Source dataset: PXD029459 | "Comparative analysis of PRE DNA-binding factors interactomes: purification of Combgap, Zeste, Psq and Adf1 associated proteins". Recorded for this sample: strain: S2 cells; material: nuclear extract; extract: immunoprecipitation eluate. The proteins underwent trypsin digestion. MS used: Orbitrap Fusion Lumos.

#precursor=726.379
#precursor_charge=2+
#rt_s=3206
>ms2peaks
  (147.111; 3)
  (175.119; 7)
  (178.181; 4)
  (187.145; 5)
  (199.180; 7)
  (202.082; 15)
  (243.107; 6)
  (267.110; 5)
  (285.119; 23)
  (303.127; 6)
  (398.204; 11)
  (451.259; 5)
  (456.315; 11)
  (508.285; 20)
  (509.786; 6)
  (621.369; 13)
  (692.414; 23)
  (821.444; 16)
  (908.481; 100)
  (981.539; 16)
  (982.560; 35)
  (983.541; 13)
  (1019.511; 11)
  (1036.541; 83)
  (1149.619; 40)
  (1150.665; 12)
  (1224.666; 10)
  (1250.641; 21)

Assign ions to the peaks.
175.119 y1 | 202.082 b2 | 285.119 b3-H2O | 303.127 b3 | 398.204 b4-H2O | 451.259 y3 | 508.285 y4 | 621.369 y5 | 692.414 y6 | 821.444 y7 | 908.481 y8 | 1019.511 y9-NH3 | 1036.541 y9 | 1149.619 y10

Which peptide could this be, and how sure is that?
NSTLQSEALGYLR 99%